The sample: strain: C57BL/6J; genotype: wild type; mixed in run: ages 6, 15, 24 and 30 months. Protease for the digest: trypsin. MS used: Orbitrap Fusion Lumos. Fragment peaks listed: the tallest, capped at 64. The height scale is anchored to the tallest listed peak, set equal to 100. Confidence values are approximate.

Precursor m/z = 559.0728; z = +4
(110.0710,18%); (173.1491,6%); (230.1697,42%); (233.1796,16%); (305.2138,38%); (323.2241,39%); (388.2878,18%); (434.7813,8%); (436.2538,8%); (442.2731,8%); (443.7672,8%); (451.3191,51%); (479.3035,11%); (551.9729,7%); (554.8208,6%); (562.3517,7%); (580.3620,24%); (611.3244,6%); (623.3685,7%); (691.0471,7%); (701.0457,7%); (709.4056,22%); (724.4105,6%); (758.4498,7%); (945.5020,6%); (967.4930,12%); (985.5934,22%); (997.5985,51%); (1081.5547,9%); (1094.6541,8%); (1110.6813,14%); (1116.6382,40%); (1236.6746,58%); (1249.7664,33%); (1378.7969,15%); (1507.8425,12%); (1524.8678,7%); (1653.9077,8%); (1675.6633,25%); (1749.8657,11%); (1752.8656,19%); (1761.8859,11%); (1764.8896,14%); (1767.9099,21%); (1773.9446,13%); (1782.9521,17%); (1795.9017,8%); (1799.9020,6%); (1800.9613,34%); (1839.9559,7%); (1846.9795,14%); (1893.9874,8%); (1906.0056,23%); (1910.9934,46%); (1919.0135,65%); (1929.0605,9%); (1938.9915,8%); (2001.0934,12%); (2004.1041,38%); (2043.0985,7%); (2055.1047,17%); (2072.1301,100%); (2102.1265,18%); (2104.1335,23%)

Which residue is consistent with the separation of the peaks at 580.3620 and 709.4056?
They sit 129.0436 apart, and that matches glutamate (E) (residue mass 129.0426).

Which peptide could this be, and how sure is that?
  (+304.21)-MK(+304.21)ELREEEEK(+304.21) (0.99)

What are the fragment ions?
whole tag: 305.2138
b2++: 434.7813
b1: 436.2538
y1: 451.3191
b8+++: 551.9729
y2-H2O: 562.3517
y2: 580.3620
y3: 709.4056
y5: 967.4930
b3: 997.5985
b4: 1110.6813
y7: 1236.6746
b5-NH3: 1249.7664
b6-NH3: 1378.7969
b7-NH3: 1507.8425
b7: 1524.8678
b8: 1653.9077
b9: 1782.9521

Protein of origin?
Zinc finger matrin-type protein 2 (Zmat2, Q9CPW7), residues 146 to 155.

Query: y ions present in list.
y1, y2, y3, y5 and y7.

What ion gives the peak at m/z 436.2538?
m/z: 436.2538 | Ion: b1 | Description: the first residue (M), charge 1+